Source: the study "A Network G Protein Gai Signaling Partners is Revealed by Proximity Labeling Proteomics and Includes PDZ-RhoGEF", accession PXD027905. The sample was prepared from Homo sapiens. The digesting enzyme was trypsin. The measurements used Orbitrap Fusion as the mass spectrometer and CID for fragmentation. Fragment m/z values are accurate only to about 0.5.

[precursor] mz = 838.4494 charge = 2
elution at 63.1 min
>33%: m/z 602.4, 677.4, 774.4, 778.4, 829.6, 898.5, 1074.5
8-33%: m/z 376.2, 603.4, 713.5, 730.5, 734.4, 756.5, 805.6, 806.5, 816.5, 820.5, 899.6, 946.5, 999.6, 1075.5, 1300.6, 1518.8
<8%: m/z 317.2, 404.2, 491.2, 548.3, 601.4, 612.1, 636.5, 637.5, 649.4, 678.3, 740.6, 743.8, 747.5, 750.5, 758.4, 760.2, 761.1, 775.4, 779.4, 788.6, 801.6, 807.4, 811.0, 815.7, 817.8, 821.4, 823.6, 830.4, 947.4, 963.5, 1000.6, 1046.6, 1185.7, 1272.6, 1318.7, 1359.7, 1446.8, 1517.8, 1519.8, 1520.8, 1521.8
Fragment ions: 602.4 y3, 730.5 y4, 801.6 y5, 898.5 y6, 999.6 y7, 1185.7 y9, 1359.7 y11, 317.2 b1, 404.2 b2, 491.2 b3, 548.3 b4, 677.4 b5, 778.4 b6, 946.5 b8, 1074.5 b9, 1300.6 b11, 713.5 y4-17, 649.4 a5, 750.5 a6, 1046.6 a9, 376.2 y1 or a2, 829.6 p-18(2+), 603.4 y3+i, 678.3 b5+i, 779.4 b6+i, 899.6 y6+i, 947.4 b8+i, 1000.6 y7+i, 1075.5 b9+i
Peptide: [TMT6plex]-SSSGETPAQPEK[TMT6plex] (confidence 99%)
PTMs: a TMT 6/10/11-plex tag on the N-terminus and a TMT 6/10/11-plex tag on K12; Chemical formula: C65[13C]8H120N16[15N]2O26; Calculated monoisotopic mass: 1674.8830 Da; Matched intensity: 60%; Bonds covered: 10 of 11; From protein: NACHT, LRR and PYD domains-containing protein 1 (NLRP1, Q9C000); Position in protein: 36-47; Protein's organism: Homo sapiens; Neutral mass: 1674.884 Da